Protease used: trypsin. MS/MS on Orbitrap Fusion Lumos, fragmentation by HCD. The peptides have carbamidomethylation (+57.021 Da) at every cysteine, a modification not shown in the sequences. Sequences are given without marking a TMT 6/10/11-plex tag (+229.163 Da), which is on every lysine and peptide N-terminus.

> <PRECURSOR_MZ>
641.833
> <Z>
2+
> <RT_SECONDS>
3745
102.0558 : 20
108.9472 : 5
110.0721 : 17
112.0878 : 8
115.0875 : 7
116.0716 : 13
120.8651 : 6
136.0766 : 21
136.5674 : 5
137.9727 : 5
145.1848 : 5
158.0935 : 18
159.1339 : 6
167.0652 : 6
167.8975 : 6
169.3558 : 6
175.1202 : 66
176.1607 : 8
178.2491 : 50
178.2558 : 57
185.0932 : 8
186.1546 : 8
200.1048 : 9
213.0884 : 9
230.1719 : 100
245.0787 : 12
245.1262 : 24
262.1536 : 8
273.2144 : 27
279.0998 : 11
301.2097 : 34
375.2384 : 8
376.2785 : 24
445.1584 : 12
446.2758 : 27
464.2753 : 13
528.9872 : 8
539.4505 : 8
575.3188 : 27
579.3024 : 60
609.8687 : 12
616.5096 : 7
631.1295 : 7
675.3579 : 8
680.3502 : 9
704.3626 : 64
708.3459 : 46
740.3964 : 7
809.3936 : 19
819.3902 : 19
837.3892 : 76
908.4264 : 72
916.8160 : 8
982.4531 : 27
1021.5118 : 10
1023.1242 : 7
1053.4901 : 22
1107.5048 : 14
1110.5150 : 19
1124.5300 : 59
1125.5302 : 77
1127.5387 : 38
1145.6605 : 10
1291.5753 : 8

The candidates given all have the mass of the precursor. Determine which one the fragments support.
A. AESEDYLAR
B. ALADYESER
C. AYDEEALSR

The answer is C.

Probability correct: 0.99
Matched peaks:
| m/z | ion |
|---|---|
| 102.0558 | imm(E) |
| 112.0878 | imm(R-17) |
| 136.0766 | imm(Y) |
| 158.0935 | y1-17 |
| 175.1202 | y1 |
| 230.1719 | whole tag |
| 245.0787 | int(DE) |
| 245.1262 | y2-17 |
| 262.1536 | y2 |
| 273.2144 | a1 |
| 279.0998 | int(YD) |
| 301.2097 | b1 |
| 375.2384 | y3 |
| 445.1584 | int(DEEA) |
| 446.2758 | y4 |
| 464.2753 | b2 |
| 575.3188 | y5 |
| 579.3024 | b3 |
| 680.3502 | a4 |
| 704.3626 | y6 |
| 708.3459 | b4 |
| 809.3936 | a5 |
| 819.3902 | y7 |
| 837.3892 | b5 |
| 908.4264 | b6 |
| 982.4531 | y8 |
| 1021.5118 | b7 |